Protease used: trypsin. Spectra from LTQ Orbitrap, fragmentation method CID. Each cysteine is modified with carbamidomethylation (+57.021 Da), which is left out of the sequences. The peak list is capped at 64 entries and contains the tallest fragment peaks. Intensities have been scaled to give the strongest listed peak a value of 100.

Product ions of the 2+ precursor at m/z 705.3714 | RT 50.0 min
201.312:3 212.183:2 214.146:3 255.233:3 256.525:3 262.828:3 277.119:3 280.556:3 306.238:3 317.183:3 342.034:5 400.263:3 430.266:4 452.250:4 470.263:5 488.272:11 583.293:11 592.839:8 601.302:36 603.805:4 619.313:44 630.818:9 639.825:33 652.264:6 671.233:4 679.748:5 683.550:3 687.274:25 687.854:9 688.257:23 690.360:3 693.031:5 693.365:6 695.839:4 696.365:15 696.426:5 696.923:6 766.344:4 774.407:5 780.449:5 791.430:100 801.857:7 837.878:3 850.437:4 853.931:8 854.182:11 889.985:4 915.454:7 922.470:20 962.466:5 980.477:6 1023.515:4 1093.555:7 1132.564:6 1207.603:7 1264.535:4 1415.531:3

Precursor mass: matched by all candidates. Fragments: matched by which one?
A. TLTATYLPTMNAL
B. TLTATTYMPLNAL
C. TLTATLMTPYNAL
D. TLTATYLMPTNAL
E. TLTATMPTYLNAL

E: TLTATMPTYLNAL.

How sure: 0.99
Ion assignments:
- 317.183: y3
- 430.266: y4
- 470.263: b5-H2O
- 488.272: b5
- 601.302: b6-H2O
- 619.313: b6
- 696.365: parent-H2O++
- 774.407: y7-NH3
- 791.430: y7
- 922.470: y8
- 962.466: b9-H2O
- 980.477: b9
- 1023.515: y9
- 1093.555: b10
- 1207.603: b11